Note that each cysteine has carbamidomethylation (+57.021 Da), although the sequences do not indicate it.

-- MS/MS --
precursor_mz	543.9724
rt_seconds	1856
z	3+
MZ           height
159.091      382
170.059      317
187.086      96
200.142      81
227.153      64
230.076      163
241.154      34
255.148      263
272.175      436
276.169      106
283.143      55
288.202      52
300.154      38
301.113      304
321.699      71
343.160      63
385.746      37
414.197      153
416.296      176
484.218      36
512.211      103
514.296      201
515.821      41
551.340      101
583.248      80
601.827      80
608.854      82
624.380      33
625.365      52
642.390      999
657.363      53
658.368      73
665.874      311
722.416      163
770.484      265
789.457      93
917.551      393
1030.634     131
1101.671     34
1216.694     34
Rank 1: WINDALFKPEIRK
How sure: 99%
Close rivals: n/a
Theoretical neutral mass: 1628.9039 Da; Intensity explained: 77%; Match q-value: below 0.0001; Taxon: Flavobacterium johnsoniae; Measured neutral mass: 1628.895 Da
Assigned peaks: 642.390 (y5) | 272.175 (a2) | 917.551 (y7) | 159.091 (W immonium) | 665.874 (y11++) | 301.113 (int NDA) | 770.484 (y6) | 416.296 (y3) | 230.076 (int ND) | 722.416 (y12++) | 414.197 (int INDA) | 1030.634 (y8) | 276.169 (int FK) | 512.211 (b4-NH3) | 551.340 (y9++) | 608.854 (y10++) | 583.248 (b5-NH3) | 321.699 (y5++) | 343.160 (int IND) | 657.363 (y11-NH3++) | 625.365 (y5-NH3) | 515.821 (y8++) | 300.154 (int DAL) | 385.746 (y6++) | 1216.694 (y10) | 1101.671 (y9) | 624.380 (y5-H2O)

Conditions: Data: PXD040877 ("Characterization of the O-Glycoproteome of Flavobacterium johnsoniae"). Biological source: Flavobacterium johnsoniae UW101. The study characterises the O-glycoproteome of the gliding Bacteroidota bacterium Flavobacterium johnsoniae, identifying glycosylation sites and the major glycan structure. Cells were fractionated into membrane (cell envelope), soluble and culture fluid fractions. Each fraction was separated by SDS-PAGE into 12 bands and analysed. Digestion of the proteins employed trypsin. The instrument in this experiment was Orbitrap Fusion Lumos.